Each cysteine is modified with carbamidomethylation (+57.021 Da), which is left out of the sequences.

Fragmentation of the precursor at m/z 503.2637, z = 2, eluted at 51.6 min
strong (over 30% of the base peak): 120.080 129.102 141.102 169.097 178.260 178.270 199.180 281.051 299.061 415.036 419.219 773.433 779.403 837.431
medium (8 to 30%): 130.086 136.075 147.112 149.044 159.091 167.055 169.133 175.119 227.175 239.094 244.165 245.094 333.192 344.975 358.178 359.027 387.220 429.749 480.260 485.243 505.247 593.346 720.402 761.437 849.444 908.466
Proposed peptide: PAPM[Oxidation]IFWK
Posterior probability: 98%
Formula: C50H72N10O10S | Bond coverage: 6 of 7 | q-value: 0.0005 | Protein: OX-2 membrane glycoprotein (CD200, A0A2I3LGN1) | Residues: 191-198 | Neutral mass: 1004.513 Da | Order taken from the database: P3-M4
Interpreted peaks: 147.112 -> y1, 333.192 -> y2, 480.260 -> y3, 593.346 -> y4, 837.431 -> y6, 419.219 -> y6++, 908.466 -> y7, 169.097 -> b2, 129.102 -> y1-H2O, 130.086 -> y1-NH3, 773.433 -> y6-CH4SO, 387.220 -> y6-CH4SO++, 141.102 -> a2, 358.178 -> int. PM[Oxidation]I, 505.247 -> int. PM[Oxidation]IF, 120.080 -> imm(F), 159.091 -> imm(W)

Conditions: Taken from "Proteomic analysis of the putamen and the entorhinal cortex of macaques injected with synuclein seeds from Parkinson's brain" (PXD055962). Digestion: trypsin. The mass spectrometer used was Orbitrap Fusion Lumos, with HCD as the fragmentation method.